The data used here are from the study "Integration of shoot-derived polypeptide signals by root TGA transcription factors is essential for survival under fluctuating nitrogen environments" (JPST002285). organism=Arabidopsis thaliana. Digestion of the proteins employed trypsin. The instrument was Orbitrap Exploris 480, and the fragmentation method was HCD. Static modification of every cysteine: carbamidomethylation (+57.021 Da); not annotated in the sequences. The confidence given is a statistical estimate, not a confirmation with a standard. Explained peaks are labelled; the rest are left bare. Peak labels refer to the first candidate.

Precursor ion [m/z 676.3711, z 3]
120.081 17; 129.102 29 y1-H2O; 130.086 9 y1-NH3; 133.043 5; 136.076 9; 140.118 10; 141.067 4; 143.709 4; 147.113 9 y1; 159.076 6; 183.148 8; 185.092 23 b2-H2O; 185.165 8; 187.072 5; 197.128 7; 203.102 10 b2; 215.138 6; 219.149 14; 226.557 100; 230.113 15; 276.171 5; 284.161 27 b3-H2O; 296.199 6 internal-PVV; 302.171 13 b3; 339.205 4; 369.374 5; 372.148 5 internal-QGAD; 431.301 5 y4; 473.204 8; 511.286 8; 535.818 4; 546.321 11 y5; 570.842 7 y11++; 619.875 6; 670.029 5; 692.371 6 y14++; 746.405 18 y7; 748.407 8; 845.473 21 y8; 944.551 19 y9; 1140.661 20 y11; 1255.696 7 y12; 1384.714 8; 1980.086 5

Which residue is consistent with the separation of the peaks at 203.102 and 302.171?
Here the gap is 99.069, a match for valine (V) with its residue mass of 99.068.

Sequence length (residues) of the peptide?
20 residues long.

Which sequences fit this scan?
{"TTVITQGADPVVVAEDGKVK": "99%"}

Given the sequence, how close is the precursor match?
The calculated m/z comes out at 676.3722, for an error of -1.6 ppm.

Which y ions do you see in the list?
y1, y4, y5, y7, y8, y9, y11, y12 and y14.